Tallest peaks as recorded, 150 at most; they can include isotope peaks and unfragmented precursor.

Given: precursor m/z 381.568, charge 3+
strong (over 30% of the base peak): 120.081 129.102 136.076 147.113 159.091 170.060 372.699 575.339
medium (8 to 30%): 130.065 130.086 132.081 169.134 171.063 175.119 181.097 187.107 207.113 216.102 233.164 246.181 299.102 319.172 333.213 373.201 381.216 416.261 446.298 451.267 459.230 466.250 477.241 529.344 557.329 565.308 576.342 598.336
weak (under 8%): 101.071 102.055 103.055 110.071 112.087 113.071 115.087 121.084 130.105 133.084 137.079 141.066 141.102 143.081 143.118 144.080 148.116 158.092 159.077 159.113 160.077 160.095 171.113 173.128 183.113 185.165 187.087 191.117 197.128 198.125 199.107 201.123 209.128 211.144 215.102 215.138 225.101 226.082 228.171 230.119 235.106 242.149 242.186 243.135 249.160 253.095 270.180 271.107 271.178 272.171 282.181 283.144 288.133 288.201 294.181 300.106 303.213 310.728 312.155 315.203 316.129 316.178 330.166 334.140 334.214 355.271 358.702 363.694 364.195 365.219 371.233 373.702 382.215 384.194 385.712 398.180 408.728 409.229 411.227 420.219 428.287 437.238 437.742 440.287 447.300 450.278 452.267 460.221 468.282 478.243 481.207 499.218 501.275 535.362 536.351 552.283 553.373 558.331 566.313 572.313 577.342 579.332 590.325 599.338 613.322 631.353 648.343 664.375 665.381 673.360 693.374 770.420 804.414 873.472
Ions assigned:
| m/z | ion |
|---|---|
| 175.12 | y1 +R |
| 319.17 | y3 +GS |
| 420.22 | y4 +T |
| 477.24 | y5 +G |
| 590.33 | y6 +L |
| 242.19 | b2 +LK |
| 355.27 | b3 +L |
| 553.37 | b5 +PT |
| 158.09 | y1-NH3 |
| 459.23 | y5-H2O |
| 230.12 | y5-H2O++ |
| 572.31 | y6-H2O |
| 673.36 | y7-H2O |
| 770.42 | y8-H2O |
| 385.71 | y8-H2O++ |
| 169.13 | b3-H2O++ |
| 535.36 | b5-H2O |
| 112.09 | immonium R-NH3 |
| 478.24 | y5 isotope |
Best candidate: LKLPTLGTGSR
Posterior probability: 90%
Modifications: none | Intensity explained: 12% | Cleavages seen: 7 of 10 | Measured neutral mass: 1141.682 Da | Stretches of unproven order: L1-K2, P4-T5, G9-S10

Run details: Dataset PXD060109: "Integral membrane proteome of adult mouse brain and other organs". Species sampled: Mus musculus. Sample conditions: genotype: wild type; material: lung; extract: integral membrane fraction (carbonate-extracted); time: adult. Proteins were cut into peptides with trypsin.